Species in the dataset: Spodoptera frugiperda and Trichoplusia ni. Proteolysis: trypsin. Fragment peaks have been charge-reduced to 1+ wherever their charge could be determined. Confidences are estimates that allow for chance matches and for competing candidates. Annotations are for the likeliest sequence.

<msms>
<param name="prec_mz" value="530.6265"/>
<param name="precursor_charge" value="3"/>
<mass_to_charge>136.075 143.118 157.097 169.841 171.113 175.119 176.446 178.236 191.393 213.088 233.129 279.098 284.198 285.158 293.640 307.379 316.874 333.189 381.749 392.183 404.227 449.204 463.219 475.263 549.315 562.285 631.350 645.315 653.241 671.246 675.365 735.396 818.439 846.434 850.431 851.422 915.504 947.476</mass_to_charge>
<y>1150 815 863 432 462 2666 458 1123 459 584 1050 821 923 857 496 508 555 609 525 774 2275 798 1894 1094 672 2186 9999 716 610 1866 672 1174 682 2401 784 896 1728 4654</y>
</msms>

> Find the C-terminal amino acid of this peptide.
That is arginine (R).

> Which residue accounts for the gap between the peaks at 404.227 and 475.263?
A difference of 71.036 is observed; it matches alanine (A), residue mass 71.037.

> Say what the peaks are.
ion	m/z
immonium Y	136.075
internal-AV-CO	143.118
internal-VG	157.097
internal-AV	171.113
y1	175.119
b2	279.098
internal-IAV	284.198
internal-IGGG	285.158
y3	333.189
b3	392.183
y4	404.227
b4	463.219
y5	475.263
b5	562.285
y7	631.350
b6	675.365
a9	818.439
b9	846.434
y11	915.504

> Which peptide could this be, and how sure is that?
YDIAVIGGGIVGAASAR - 99%

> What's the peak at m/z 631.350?
The peak at m/z 631.350 comes from y7, that is, the last 7 residues (VGAASAR), charge 1+.

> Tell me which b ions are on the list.
b2, b3, b4, b5, b6 and b9.